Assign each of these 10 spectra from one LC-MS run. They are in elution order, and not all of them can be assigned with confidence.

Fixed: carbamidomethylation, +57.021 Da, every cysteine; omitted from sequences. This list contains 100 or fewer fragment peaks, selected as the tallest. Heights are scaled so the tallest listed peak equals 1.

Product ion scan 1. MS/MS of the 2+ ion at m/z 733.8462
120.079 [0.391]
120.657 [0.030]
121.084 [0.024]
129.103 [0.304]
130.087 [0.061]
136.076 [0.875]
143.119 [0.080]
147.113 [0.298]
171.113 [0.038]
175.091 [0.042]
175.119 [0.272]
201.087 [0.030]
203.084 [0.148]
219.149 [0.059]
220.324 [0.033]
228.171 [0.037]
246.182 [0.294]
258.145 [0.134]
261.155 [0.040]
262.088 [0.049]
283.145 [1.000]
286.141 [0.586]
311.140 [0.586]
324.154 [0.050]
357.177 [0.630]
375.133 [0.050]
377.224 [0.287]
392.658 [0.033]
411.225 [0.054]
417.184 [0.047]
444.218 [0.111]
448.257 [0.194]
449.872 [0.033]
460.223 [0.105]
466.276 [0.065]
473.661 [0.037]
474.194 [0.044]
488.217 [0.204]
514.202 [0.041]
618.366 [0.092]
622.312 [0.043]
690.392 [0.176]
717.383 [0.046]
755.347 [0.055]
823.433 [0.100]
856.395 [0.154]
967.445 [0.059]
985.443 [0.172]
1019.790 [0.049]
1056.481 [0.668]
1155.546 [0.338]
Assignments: 175.119 -> y1 +R; 466.276 -> y3 +YK; 755.347 -> y5 +CE; 856.395 -> y6 +T; 985.443 -> y7 +E; 1056.481 -> y8 +A; 1155.546 -> y9 +V; 311.140 -> b2 +YF; 967.445 -> y7-H2O; 283.145 -> a2; 143.119 -> VA-CO internal; 171.113 -> VA internal; 201.087 -> AE internal; 262.088 -> TC internal; 120.079 -> imm(F); 136.076 -> imm(Y)
Proposed peptide: YFVAETCEYKR isolated at M+1
P(correct): 0.99
Calculated mass: 1464.6708 Da

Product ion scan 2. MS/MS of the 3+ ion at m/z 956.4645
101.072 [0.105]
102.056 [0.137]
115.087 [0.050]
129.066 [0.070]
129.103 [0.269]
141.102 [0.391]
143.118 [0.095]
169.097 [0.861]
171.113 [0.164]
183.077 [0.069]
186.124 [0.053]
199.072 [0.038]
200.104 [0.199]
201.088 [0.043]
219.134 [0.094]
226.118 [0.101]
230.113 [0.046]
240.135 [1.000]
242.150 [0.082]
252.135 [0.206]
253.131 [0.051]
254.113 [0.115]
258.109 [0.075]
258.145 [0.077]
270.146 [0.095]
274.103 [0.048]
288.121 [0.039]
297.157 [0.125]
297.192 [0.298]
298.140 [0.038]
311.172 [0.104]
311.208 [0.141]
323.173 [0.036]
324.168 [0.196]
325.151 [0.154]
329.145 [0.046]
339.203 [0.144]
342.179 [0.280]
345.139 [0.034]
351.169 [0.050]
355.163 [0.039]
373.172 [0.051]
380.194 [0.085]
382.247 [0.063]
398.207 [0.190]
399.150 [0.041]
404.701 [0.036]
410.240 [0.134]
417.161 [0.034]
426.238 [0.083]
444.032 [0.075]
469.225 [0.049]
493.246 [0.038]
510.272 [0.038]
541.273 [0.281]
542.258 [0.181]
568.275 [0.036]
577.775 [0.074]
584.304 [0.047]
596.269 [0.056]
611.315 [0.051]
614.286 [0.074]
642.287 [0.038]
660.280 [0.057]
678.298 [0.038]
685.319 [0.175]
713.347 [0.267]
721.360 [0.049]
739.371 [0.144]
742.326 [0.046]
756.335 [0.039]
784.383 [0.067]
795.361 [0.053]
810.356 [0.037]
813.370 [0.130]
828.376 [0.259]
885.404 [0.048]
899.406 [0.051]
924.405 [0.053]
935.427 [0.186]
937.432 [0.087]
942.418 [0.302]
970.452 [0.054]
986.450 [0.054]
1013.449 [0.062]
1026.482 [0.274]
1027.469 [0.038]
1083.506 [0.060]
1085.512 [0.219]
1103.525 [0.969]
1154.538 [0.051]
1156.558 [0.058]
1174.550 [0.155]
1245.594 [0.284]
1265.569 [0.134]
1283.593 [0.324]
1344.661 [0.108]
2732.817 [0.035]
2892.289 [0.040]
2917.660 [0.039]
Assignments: 219.134 -> y2 +TV; 678.298 -> y7; 935.427 -> y9 +KE; 1103.525 -> y11 +PA; 1174.550 -> y12 +A; 1245.594 -> y13 +A; 1344.661 -> y14 +V; 200.104 -> b2 +QA; 342.179 -> b4 +AA; 510.272 -> b6 +PA; 611.315 -> b7 +T; 739.371 -> b8 +Q; 1026.482 -> b11 +SEA; 1083.506 -> b12 +G; 1154.538 -> b13 +A; 1283.593 -> b14 +E; 258.145 -> y3-H2O; 373.172 -> y4-H2O; 660.280 -> y7-H2O; 1085.512 -> y11-H2O; 1156.558 -> y12-H2O; 614.286 -> y13-H2O 2+; 183.077 -> b2-NH3; 253.131 -> b3-H2O; 254.113 -> b3-NH3; 324.168 -> b4-H2O; 325.151 -> b4-NH3; 493.246 -> b6-NH3; 721.360 -> b8-H2O; 937.432 -> b10-H2O; 1265.569 -> b14-H2O; 101.072 -> a1; 240.135 -> AAP internal; 242.150 -> AAV internal; 252.135 -> PAT-H2O internal; 258.109 -> EAG internal; 270.146 -> PAT internal; 274.103 -> N(deam)GT internal; 288.121 -> SEA internal; 297.192 -> PAK internal; 298.140 -> AEP internal; 311.172 -> AAAP internal; 329.145 -> EAGA internal; 339.203 -> PAAV internal; 345.139 -> QSE internal; 355.163 -> GAEP internal; 410.240 -> PAAVA internal; 417.161 -> EGTE internal; 426.238 -> PAKE internal; 584.304 -> PAKEGT internal; 102.056 -> imm(E)
Proposed peptide: QAAAPATQSEAGAEPAAVAAPAKEGTEN(deam)GTV isolated at M+1
P(correct): 0.90
Calculated mass: 2865.3628 Da
Source protein: Ion-translocating oxidoreductase complex subunit E (rnfE, A0AA87NNU9)

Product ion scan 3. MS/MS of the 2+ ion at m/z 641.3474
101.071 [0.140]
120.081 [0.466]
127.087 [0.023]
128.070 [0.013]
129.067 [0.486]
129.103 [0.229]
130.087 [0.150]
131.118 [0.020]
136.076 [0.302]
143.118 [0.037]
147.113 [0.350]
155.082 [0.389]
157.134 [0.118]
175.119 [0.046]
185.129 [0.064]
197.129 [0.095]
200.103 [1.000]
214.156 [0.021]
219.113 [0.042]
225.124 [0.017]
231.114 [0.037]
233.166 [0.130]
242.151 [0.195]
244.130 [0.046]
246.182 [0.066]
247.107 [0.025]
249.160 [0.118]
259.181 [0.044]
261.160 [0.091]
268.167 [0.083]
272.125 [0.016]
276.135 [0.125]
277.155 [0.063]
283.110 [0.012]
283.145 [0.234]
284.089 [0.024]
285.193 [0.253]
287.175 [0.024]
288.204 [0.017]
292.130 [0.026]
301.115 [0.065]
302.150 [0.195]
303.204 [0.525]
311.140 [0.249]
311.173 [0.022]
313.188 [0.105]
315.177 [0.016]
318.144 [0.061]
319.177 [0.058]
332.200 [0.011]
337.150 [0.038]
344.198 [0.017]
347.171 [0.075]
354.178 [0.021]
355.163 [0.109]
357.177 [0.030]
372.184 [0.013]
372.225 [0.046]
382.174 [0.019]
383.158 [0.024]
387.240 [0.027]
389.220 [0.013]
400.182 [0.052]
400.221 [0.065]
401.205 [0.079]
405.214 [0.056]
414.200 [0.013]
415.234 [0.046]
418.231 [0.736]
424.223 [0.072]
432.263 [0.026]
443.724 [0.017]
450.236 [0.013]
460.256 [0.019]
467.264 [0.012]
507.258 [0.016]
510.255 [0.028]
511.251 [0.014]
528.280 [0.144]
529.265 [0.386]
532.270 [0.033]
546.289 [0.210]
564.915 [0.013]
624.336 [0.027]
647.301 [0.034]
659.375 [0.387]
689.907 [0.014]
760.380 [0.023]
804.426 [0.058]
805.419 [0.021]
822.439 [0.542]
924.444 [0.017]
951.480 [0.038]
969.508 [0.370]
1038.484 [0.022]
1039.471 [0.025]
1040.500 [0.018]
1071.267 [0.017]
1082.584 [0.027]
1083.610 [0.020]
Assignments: 147.113 -> y1 +K; 246.182 -> y2 +V; 303.204 -> y3 +G; 418.231 -> y4 +N(deam); 546.289 -> y5 +Q; 659.375 -> y6 +L; 822.439 -> y7 +Y; 969.508 -> y8 +F; 1082.584 -> y9 +L; 129.067 -> b2 +AG; 200.103 -> b3 +A; 313.188 -> b4 +L; 460.256 -> b5 +F; 129.103 -> y1-H2O; 130.087 -> y1-NH3; 285.193 -> y3-H2O; 400.221 -> y4-H2O; 401.205 -> y4-NH3; 529.265 -> y5-NH3; 805.419 -> y7-NH3; 101.071 -> a2; 432.263 -> a5; 157.134 -> AL-CO internal; 185.129 -> AL internal; 214.156 -> LQ-CO internal; 233.166 -> LF-CO internal; 242.151 -> LQ internal; 249.160 -> YL-CO internal; 261.160 -> LF internal; 272.125 -> N(deam)GV internal; 277.155 -> YL internal; 283.145 -> FY-CO internal; 301.115 -> QN(deam)G internal; 311.140 -> FY internal; 332.200 -> ALF internal; 357.177 -> LQN(deam) internal; 389.220 -> GALF internal; 400.182 -> QN(deam)GV internal; 405.214 -> YLQ internal; 414.200 -> LQN(deam)G internal; 424.223 -> LFY internal; 120.081 -> imm(F); 136.076 -> imm(Y)
Proposed peptide: AGALFYLQN(deam)GVK
P(correct): 0.99
Calculated mass: 1280.6765 Da
Source protein: Outer membrane protein beta-barrel domain-containing protein (HMPREF9195_01888, A0AA87NTM2)

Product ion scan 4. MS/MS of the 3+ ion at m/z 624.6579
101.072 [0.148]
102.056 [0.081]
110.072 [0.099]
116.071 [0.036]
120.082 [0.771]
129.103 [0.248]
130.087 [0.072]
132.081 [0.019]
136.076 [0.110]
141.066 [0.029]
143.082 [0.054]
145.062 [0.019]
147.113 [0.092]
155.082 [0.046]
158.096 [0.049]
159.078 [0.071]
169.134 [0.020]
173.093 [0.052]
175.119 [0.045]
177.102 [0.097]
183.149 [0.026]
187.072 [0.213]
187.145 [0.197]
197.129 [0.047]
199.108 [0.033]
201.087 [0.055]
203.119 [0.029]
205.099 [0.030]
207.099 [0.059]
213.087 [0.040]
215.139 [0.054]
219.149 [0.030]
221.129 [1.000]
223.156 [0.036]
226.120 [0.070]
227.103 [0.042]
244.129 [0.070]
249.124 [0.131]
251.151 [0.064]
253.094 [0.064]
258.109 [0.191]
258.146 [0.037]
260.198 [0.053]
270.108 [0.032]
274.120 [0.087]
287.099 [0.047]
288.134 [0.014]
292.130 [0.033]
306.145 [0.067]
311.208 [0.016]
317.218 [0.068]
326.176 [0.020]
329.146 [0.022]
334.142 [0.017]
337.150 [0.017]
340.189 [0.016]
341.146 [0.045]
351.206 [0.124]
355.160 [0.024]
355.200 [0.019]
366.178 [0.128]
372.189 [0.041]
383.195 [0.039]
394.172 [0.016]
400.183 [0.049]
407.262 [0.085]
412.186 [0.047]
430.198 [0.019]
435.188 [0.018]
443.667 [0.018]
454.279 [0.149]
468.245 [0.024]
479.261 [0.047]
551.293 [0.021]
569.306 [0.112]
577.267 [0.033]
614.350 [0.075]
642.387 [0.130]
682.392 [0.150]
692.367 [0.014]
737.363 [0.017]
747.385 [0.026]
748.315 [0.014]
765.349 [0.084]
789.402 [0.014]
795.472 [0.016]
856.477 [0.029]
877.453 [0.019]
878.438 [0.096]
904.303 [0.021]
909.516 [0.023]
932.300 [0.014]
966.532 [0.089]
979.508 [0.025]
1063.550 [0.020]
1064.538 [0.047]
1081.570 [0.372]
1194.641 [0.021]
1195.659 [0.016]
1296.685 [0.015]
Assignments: 147.113 -> y1 +K; 317.218 -> y3 +LG; 454.279 -> y4 +H; 569.306 -> y5 +D; 682.392 -> y6 +I; 795.472 -> y7 +I; 909.516 -> y8 +N; 966.532 -> y9 +G; 1081.570 -> y10 +N(deam); 1194.641 -> y11 +I; 249.124 -> b2 +TF; 306.145 -> b3 +G; 435.188 -> b4 +E; 577.267 -> b6 +AA; 129.103 -> y1-H2O; 130.087 -> y1-NH3; 551.293 -> y5-H2O; 1063.550 -> y10-H2O; 1064.538 -> y10-NH3; 877.453 -> y17-NH3 2+; 288.134 -> b3-H2O; 221.129 -> a2; 143.082 -> AA internal; 155.082 -> AT-H2O internal; 159.078 -> GE-CO internal; 173.093 -> AT internal; 177.102 -> FG-CO internal; 187.072 -> GE internal; 187.145 -> TI-CO internal; 197.129 -> TI-H2O internal; 201.087 -> EA internal; 205.099 -> FG internal; 215.139 -> TI internal; 223.156 -> HL-CO internal; 226.120 -> AAT-H2O internal; 244.129 -> AAT internal; 251.151 -> HL internal; 253.094 -> DH internal; 258.109 -> GEA internal; 287.099 -> N(deam)GN internal; 329.146 -> GEAA internal; 334.142 -> FGE internal; 366.178 -> IDH internal; 400.183 -> IN(deam)GN internal; 479.261 -> IIDH internal; 102.056 -> imm(E); 110.072 -> imm(H); 120.082 -> imm(F)
Proposed peptide: TFGEAATIN(deam)GNIIDHLGK
P(correct): 0.90
Calculated mass: 1870.9425 Da
Source protein: Asparagine synthetase domain-containing protein (HMPREF9195_00274, A0AA87TFI8)

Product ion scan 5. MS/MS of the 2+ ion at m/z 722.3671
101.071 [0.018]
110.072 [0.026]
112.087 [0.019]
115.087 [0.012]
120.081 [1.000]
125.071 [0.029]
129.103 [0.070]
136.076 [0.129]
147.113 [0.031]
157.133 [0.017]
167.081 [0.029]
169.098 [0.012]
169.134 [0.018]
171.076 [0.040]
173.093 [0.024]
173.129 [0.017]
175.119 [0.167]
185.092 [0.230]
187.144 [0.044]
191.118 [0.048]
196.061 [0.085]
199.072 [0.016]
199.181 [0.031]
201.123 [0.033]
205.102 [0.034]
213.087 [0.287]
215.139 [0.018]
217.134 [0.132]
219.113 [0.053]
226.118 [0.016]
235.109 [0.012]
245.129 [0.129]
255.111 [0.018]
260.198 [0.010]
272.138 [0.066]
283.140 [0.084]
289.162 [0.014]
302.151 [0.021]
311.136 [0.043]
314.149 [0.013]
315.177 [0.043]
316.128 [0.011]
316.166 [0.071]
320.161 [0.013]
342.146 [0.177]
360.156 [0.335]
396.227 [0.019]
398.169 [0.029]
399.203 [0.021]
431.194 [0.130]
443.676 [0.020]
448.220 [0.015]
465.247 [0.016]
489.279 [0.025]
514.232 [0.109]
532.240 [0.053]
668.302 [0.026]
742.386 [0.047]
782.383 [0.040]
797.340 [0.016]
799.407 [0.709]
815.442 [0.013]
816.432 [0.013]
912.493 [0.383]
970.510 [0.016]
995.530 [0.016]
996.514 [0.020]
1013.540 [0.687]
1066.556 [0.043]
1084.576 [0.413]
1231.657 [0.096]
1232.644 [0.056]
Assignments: -
Proposed peptide: unknown

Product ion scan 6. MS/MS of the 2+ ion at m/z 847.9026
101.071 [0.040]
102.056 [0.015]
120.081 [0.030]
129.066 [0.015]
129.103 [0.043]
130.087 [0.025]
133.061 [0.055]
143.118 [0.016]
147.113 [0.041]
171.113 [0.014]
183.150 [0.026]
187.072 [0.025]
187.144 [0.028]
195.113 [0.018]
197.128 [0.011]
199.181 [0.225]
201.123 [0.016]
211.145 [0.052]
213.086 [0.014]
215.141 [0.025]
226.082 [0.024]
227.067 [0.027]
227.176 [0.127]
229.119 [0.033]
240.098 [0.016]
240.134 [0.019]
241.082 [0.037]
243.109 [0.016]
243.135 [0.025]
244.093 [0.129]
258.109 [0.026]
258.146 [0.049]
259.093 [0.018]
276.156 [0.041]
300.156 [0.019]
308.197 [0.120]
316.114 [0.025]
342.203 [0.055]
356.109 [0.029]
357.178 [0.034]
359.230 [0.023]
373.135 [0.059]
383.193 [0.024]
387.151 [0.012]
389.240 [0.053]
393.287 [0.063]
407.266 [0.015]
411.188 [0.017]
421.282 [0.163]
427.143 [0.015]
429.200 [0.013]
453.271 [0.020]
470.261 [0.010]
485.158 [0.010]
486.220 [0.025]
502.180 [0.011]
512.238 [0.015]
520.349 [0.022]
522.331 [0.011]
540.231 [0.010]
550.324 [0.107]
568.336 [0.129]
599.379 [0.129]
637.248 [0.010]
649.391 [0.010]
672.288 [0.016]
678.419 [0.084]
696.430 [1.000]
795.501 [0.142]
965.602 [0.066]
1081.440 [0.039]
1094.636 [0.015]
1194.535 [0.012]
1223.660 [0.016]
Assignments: 1081.440 -> y9; 1194.535 -> y10 +L; 215.141 -> b2 +TL; 197.128 -> b2-H2O; 383.193 -> b4-H2O; 187.144 -> a2; 102.056 -> imm(E)
Proposed peptide: TLGEVLGSIEEACCR isolated at M+1
P(correct): 0.50
Could also be: QEENSSFEVPATVEK isolated at M+1 0.05
The evidence is split between these peptides.

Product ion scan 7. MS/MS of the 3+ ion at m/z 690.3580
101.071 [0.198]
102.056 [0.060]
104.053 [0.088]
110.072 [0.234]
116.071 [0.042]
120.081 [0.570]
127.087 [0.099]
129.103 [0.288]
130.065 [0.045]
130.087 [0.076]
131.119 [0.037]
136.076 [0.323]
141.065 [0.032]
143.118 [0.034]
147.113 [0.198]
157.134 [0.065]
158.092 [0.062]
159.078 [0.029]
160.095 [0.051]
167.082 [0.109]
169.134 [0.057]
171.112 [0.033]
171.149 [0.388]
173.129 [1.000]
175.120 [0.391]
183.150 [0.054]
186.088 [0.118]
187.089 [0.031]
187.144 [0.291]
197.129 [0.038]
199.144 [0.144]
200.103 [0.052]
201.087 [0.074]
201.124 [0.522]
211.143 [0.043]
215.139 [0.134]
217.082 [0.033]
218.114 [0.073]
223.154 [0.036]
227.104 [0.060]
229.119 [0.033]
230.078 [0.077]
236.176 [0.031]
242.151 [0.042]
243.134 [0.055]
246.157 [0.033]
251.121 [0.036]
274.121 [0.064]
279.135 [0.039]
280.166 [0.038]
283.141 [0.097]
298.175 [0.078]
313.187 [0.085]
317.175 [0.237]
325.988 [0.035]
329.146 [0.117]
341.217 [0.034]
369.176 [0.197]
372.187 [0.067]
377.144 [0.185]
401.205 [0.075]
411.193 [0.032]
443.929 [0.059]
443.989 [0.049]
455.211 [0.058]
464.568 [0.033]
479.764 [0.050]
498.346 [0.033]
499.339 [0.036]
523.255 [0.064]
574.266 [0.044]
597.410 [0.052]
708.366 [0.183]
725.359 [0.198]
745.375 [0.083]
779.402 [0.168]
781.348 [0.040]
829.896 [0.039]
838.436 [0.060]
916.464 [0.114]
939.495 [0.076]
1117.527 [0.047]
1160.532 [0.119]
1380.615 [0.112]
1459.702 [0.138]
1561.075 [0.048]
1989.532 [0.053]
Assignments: 175.120 -> y1 +R; 708.366 -> y6; 779.402 -> y7 +A; 916.464 -> y8 +H; 523.255 -> y9 2+ +E; 1160.532 -> y10 +D; 201.124 -> b2 +TV; 158.092 -> y1-NH3; 173.129 -> a2; 280.166 -> LPS-H2O internal; 298.175 -> LPS internal; 102.056 -> imm(E); 110.072 -> imm(H); 120.081 -> imm(F)
Proposed peptide: TVLPSIANLDEHAASEVFR
P(correct): 0.90
Calculated mass: 2068.0589 Da
Source protein: Glutamate--tRNA ligase (gltX, A0AA87NMK8)

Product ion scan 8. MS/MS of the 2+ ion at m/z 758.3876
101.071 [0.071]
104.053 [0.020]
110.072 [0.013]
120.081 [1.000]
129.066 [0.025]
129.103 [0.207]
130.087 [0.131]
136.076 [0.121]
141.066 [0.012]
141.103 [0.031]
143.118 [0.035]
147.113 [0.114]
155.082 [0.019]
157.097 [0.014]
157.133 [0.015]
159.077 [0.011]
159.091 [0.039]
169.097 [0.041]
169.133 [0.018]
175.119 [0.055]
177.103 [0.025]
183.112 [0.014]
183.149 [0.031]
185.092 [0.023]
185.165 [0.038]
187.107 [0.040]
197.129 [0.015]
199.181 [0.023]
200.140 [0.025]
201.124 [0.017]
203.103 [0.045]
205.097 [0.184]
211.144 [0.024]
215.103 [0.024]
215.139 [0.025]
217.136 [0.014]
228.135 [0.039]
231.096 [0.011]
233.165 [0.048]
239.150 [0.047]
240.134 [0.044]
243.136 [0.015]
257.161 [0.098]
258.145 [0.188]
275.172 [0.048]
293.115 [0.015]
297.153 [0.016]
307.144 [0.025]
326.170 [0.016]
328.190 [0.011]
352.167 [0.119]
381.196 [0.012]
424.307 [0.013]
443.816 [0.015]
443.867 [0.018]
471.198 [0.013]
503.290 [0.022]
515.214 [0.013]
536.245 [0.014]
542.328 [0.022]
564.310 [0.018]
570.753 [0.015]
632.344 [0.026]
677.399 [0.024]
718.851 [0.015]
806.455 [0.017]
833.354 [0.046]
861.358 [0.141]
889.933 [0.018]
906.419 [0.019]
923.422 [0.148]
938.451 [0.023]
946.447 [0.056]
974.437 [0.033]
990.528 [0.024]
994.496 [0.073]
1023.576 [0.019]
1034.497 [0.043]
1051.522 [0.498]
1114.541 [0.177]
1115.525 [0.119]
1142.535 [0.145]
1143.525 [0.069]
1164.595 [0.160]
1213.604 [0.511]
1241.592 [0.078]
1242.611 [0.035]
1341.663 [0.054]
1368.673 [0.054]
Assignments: 147.113 -> y1 +K; 275.172 -> y2 +Q; 542.328 -> y5 +PAV; 994.496 -> y9; 1051.522 -> y10 +G; 1164.595 -> y11 +I; 1368.673 -> y13 +GF; 205.097 -> b2 +FG; 352.167 -> b3 +F; 861.358 -> b8; 974.437 -> b9 +I; 1142.535 -> b11 +PA; 1241.592 -> b12 +V; 129.103 -> y1-H2O; 130.087 -> y1-NH3; 257.161 -> y2-H2O; 258.145 -> y2-NH3; 1034.497 -> y10-NH3; 177.103 -> a2; 946.447 -> a9; 1114.541 -> a11; 1213.604 -> a12; 141.103 -> PA-CO internal; 169.097 -> PA internal; 183.149 -> IP-CO internal; 200.140 -> VQ-CO internal; 211.144 -> IP internal; 228.135 -> VQ internal; 101.071 -> imm(Q); 104.053 -> imm(M); 120.081 -> imm(F)
Proposed peptide: FGFIGGMEIPAVQK plus a sodium ion in place of a proton (+21.982 Da), site not determined
P(correct): 0.90

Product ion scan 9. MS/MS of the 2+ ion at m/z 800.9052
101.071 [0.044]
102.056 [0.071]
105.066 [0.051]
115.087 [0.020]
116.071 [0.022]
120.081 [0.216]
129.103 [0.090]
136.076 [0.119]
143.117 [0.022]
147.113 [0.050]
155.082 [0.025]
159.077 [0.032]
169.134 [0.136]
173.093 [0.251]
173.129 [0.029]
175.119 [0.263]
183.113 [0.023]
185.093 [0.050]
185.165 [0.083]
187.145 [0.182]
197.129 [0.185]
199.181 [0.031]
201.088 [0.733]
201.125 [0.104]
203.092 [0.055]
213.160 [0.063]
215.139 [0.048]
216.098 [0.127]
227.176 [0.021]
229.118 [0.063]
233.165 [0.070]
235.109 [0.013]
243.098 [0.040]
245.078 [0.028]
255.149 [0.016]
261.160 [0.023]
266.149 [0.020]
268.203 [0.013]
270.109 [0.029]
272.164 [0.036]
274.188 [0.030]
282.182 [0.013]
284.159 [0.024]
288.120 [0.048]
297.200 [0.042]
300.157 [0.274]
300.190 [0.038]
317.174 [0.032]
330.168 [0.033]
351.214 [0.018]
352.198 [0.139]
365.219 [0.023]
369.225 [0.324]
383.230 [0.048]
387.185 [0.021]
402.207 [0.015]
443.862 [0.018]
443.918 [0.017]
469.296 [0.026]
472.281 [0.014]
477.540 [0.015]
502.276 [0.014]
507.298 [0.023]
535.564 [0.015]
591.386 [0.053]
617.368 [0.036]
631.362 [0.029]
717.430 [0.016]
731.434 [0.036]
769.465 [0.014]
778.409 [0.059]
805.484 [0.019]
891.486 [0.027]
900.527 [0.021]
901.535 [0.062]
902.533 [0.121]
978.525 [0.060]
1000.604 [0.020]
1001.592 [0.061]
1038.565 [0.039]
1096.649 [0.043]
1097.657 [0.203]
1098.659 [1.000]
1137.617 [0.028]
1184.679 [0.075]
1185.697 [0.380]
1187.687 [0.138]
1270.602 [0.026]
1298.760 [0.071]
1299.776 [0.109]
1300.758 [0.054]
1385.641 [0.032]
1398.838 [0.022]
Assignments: 175.119 -> y1 +R; 274.188 -> y2 +V; 778.409 -> y6; 891.486 -> y7 +L; 978.525 -> y8 +S; 1385.641 -> y11 +DEY; 215.139 -> b2 +TL; 330.168 -> b3 +D; 197.129 -> b2-H2O; 187.145 -> a2; 102.056 -> imm(E); 120.081 -> imm(F); 136.076 -> imm(Y)
Proposed peptide: TLDEYSLFVEEVR isolated at M+1
P(correct): 0.60

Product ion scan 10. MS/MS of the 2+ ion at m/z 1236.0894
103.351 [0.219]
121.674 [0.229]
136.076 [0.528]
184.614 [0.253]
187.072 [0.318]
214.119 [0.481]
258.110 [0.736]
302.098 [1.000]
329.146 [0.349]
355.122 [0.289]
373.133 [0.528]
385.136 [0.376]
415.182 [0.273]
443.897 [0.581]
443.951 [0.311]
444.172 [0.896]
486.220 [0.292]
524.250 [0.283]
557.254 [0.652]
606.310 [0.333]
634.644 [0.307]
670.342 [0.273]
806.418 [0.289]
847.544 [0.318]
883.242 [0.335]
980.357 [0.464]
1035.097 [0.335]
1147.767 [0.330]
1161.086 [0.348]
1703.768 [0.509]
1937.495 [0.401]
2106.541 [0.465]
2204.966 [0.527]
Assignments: 606.310 -> y6; 806.418 -> y8 +TV; 415.182 -> b4; 486.220 -> b5 +A; 557.254 -> b6 +A; 136.076 -> imm(Y)
Proposed peptide: LDDAAAVLPN(deam)GDYYWTVSGIDSK
P(correct): 0.60

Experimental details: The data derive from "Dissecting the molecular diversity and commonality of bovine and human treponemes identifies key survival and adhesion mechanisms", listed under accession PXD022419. The sample: material: cell pellet. The digesting enzyme was trypsin. The mass spectrometer used for acquisition was Q Exactive.